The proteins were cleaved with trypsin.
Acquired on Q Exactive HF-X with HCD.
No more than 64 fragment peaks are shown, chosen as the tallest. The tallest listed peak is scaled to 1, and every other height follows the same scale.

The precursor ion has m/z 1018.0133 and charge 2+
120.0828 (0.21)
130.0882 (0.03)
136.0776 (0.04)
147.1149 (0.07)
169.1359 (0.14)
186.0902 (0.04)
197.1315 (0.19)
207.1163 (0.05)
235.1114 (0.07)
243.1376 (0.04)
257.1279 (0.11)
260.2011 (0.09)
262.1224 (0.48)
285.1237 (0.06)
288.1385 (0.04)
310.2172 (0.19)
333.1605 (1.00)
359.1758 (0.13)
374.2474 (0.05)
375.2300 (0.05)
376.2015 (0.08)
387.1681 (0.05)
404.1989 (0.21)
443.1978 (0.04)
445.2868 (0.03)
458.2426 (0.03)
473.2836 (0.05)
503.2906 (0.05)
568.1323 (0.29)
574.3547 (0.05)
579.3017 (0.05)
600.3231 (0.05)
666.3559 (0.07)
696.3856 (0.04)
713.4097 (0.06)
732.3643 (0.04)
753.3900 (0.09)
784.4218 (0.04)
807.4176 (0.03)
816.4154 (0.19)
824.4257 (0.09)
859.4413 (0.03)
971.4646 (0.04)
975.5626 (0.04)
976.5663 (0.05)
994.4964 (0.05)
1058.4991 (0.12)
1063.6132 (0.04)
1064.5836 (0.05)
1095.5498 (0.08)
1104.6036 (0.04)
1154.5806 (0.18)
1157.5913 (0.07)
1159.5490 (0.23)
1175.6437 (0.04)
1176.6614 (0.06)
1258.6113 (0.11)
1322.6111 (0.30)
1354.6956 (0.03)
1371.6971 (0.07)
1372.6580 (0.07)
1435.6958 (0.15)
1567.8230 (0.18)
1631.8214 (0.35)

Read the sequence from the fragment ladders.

Precursor at m/z 1018.0133 and 2+, hence neutral mass 2034.012 Da.

y series, reading in from the C-terminus, initial value water plus a proton (19.018):
y1 147.1149: +128.0971 = K
y2 260.2011: +113.0862 = L/I
y3 375.2300: +115.0289 = D
y4 503.2906: +128.0606 = Q
y5 666.3559: +163.0653 = Y
y6 753.3900: +87.0341 = S
y7 824.4257: +71.0357 = A
y8 971.4646: +147.0389 = M(+15.99)
y9 1058.4991: +87.0345 = S
y10 1159.5490: +101.0499 = T
y11 1322.6111: +163.0621 = Y
y12 1435.6958: +113.0847 = L/I
y14 1631.8214: +196.1256 = possibly P + V
From the last y ion up to MH+: 403.20 = a gap, not read here

Here is the b series, read from the N-terminus and starting from a proton (1.007):
b2 262.1224: +261.1151 = possibly F + N
b3 333.1605: +71.0381 = A
b4 404.1989: +71.0384 = A
b6 600.3231: +196.1242 = possibly P + V
b7 713.4097: +113.0866 = L/I

Result: {261.1151}AA{196.1242}LYTSM[+15.9949]ASYQDLK, incomplete where a mass is shown. Any L could be I.

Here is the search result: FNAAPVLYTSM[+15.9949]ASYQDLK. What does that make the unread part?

FN accounts for the 261.1151 gap (calc. 261.111).
PV accounts for the 196.1242 gap (calc. 196.121).
Its calculated mass is 2033.977 Da, and the precursor gives 2034.012.

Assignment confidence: high
Assigned peaks:
ion	m/z
immonium F	120.0828
y1-NH3+	130.0882
immonium Y	136.0776
y1+	147.1149
int(PV-CO)	169.1359
int(NA)	186.0902
int(PV)	197.1315
int(NAA)	257.1279
y2+	260.2011
b2+	262.1224
int(PVL)	310.2172
b3+	333.1605
y3+	375.2300
a4+	376.2015
b4-NH3+	387.1681
b4+	404.1989
int(PVLY)	473.2836
y4+	503.2906
b6+	600.3231
y5+	666.3559
b7-NH3+	696.3856
b7+	713.4097
y6+	753.3900
y14-H2O++	807.4176
y14++	816.4154
y7+	824.4257
b8-NH3+	859.4413
y8+	971.4646
y9-CH4SO+	994.4964
y9+	1058.4991
y10-CH4SO+	1095.5498
y10+	1159.5490
y11-CH4SO+	1258.6113
y11+	1322.6111
y12-CH4SO+	1371.6971
y12+	1435.6958
y14-CH4SO+	1567.8230
y14+	1631.8214
Probably co-isolated: IELC[+57.0215]DNLAEGGTSVSIGVAK/2 at m/z 1017.03, with b2+ 243.1376, y4+ 374.2474, y11+ 975.5626, y12+ 1104.6036, y13+ 1175.6437